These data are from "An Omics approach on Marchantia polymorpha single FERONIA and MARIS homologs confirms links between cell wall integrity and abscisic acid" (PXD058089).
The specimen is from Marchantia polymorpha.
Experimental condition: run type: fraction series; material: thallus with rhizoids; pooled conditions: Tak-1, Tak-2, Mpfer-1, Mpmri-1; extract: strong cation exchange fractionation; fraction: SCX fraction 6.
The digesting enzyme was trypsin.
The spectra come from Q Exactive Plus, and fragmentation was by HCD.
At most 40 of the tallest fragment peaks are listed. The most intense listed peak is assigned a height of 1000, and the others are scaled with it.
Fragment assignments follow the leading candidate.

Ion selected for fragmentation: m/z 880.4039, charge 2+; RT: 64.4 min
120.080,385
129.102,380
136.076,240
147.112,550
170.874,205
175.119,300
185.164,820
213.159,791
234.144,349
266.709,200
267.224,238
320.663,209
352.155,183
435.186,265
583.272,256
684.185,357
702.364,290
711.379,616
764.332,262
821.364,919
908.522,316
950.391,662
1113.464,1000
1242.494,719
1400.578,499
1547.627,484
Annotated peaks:
  147.112 y1+ +K
  234.144 y2+ +S
  764.332 y8+
  821.364 y9+ +G
  950.391 y10+ +E
  1113.464 y11+ +Y
  1242.494 y12+ +E
  1400.578 y14+ +SA
  1547.627 y15+ +F
  213.159 b2+ +LV
  129.102 y1-H2O+
  185.164 a2+
  435.186 internal FSAE
  120.080 imm F
  136.076 imm Y
Possible identities:
* LVFSAEYEGGSEDAASK	0.99
Mass error: -0.9 ppm
Intensity explained: 72%
Protein match: Bet v I/Major latex protein domain-containing protein (AXG93_4776s1240, A0A176VSE8)
Protein positions: 101-117
Taxon: Marchantia polymorpha
Observed mass: 1758.793 Da
Residues whose order the peaks leave open: L1-V2, S4-A5, G10-A15